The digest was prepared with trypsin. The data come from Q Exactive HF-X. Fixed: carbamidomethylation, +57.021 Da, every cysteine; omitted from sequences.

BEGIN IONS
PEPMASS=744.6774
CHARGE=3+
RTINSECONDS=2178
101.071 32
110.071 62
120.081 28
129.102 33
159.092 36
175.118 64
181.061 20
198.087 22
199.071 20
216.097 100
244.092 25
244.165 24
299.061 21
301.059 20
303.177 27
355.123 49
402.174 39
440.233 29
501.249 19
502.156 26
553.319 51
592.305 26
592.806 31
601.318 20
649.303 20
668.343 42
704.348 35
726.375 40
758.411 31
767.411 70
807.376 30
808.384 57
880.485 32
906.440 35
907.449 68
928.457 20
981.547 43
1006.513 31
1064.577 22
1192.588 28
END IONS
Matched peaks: 175.118 is y1, 303.177 is y3, 440.233 is y4, 553.319 is y5, 668.343 is y6, 767.411 is y7, 880.485 is y8, 981.547 is y9, 726.375 is y13++, 244.092 is b2, 1064.577 is y10-CH4SO, 355.123 is b4-NH3, 502.156 is b5-NH3, 101.071 is a1, 216.097 is a2, 110.071 is imm(H), 120.081 is imm(F)
Sequences that fit:
#1 QDAGM[Oxidation]FDVSHM[Oxidation]TIVDLHGAR | 99%
PTMs: oxidation on M5 and oxidation on M11; Chemical formula: C93H146N28O32S2; Error: +0.2 ppm; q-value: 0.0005; Neutral mass: 2231.010 Da